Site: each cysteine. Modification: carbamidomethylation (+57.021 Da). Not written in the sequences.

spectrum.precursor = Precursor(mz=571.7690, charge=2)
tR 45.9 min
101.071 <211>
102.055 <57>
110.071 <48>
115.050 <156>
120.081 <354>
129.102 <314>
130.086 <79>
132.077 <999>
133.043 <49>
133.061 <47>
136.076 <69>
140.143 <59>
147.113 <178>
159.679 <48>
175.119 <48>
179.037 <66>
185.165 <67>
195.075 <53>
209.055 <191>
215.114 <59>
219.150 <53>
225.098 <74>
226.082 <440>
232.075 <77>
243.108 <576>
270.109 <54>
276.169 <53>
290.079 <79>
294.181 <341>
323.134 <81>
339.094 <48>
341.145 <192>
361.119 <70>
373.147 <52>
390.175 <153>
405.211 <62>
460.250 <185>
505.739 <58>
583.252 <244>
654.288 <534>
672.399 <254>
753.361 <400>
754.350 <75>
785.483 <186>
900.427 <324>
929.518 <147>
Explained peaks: 147.113 = y1; 294.181 = y2; 583.252 = y4; 654.288 = y5; 753.361 = y6; 900.427 = y7; 243.108 = b2; 390.175 = b3; 129.102 = y1-H2O; 130.086 = y1-NH3; 276.169 = y2-H2O; 405.211 = y3-H2O; 505.739 = y8-H2O^2+; 225.098 = b2-H2O; 226.082 = b2-NH3; 373.147 = b3-NH3; 215.114 = a2; 232.075 = int AC; 290.079 = int CE; 361.119 = int ACE; 101.071 = Q immonium; 102.055 = E immonium; 120.081 = F immonium; 133.043 = C(cam) immonium
Shortlist:
1. NQFVACEFK, 99%
Mods: only the fixed ones | Formula: C51H75N13O15S | Precursor mass error: +0.7 ppm | Explained intensity: 61% | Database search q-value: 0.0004 | Residues whose order the peaks leave open: N1-Q2, C6-E7

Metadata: Sample details: organism: Mycobacterium smegmatis; material: cell lysate immunoprecipitate; treatment: anti-FLAG pull-down; time: 12 h growth. Cleavage enzyme: trypsin. Which instrument and fragmentation? orbitrap and HCD.